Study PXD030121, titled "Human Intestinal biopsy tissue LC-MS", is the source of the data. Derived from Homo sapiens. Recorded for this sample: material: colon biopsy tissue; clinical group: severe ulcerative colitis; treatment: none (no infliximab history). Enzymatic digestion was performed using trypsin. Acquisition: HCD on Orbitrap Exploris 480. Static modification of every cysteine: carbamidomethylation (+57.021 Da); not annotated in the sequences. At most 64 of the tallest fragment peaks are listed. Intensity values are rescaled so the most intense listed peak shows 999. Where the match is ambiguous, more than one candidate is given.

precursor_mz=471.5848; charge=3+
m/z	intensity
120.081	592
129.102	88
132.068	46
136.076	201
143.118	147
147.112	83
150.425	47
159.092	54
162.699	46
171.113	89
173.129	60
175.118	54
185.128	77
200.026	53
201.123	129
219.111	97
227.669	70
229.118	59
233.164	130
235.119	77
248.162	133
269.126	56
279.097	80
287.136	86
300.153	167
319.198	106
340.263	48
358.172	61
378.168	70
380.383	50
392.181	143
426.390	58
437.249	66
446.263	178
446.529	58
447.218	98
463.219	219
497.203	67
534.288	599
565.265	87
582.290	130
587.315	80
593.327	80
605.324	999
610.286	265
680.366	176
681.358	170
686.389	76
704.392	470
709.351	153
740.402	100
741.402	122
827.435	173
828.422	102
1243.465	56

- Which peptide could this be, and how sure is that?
  YDLAFVVASQATK, 0.99

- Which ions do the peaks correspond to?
  - 120.081: Imm-F
- 129.102: y1-H2O
- 136.076: Imm-Y
- 143.118: internal VA-CO
- 147.112: y1
- 171.113: internal VA
- 185.128: internal LA
- 201.123: internal DL-CO
- 219.111: internal AF
- 229.118: internal DL
- 248.162: y2
- 269.126: internal ASQ-H2O
- 279.097: b2
- 287.136: internal ASQ
- 300.153: internal DLA
- 319.198: y3
- 358.172: internal ASQA
- 392.181: b3
- 463.219: b4
- 534.288: y5
- 582.290: a5
- 587.315: y6-H2O
- 605.324: y6
- 610.286: b5
- 681.358: a6
- 686.389: y7-H2O
- 704.392: y7
- 709.351: b6

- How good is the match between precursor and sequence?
  Calculated m/z 471.5855 implies an error of -1.5 ppm.